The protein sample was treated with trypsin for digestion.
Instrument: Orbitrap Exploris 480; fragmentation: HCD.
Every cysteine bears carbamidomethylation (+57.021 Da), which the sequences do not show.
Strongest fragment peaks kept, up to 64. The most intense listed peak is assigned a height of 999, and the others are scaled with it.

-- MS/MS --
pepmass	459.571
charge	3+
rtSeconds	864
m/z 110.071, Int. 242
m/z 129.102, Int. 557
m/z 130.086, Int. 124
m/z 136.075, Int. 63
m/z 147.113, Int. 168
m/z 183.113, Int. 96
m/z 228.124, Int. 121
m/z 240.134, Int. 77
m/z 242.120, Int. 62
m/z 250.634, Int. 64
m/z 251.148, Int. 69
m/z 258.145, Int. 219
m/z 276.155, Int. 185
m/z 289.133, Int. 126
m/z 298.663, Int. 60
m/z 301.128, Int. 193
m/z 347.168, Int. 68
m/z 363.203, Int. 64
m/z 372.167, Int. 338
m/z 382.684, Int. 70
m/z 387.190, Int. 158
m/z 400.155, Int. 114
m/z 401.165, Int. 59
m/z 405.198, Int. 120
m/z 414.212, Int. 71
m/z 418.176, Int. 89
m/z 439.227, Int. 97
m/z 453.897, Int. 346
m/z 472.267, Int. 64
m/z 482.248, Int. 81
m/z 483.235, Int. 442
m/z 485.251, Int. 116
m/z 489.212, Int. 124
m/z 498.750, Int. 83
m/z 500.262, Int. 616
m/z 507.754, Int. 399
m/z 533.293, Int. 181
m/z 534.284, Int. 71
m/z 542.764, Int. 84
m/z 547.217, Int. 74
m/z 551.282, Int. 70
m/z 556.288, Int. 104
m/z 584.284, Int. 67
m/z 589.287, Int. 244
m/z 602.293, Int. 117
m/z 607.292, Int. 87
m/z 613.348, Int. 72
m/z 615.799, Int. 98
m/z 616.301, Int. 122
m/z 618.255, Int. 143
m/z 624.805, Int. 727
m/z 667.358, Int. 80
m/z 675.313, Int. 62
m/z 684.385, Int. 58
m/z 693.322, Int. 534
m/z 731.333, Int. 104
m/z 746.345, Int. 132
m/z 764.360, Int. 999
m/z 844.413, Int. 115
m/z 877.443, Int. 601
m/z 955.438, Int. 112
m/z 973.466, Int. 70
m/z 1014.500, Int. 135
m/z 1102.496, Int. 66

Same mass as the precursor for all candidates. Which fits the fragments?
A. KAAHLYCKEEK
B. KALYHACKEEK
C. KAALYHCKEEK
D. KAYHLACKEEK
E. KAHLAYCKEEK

Best fit: D
Looking at matched b and y ions, we get 12 for A, 15 for B, 12 for C, 22 for D and 12 for E.

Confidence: firm
Peak labels: 147.113 y1; 276.155 y2; 405.198 y3; 533.293 y4; 693.322 y5; 347.168 y5^2; 764.360 y6; 382.684 y6^2; 877.443 y7; 439.227 y7^2; 1014.500 y8; 507.754 y8^2; 589.287 y9^2; 624.805 y10^2; 363.203 b3; 500.262 b4; 250.634 b4^2; 613.348 b5; 684.385 b6; 844.413 b7; 551.282 b9^2; 615.799 b10^2; 129.102 y1-H2O; 130.086 y1-NH3; 258.145 y2-H2O; 387.190 y3-H2O; 675.313 y5-H2O; 746.345 y6-H2O; 498.750 y8-H2O^2; 183.113 b2-NH3; 482.248 b4-H2O; 483.235 b4-NH3; 242.120 b4-NH3^2; 298.663 b5-NH3^2; 667.358 b6-NH3; 542.764 b9-NH3^2; 607.292 b10-NH3^2; 472.267 a4; 453.897 precursor-NH3^3; 251.148 internal-HL; 289.133 internal-CK; 301.128 internal-YH; 372.167 internal-AYH; 414.212 internal-YHL; 418.176 internal-CKE; 485.251 internal-AYHL; 489.212 internal-ACKE; 547.217 internal-CKEE; 110.071 Imm-H; 136.075 Imm-Y; 616.301 b10^2 isotope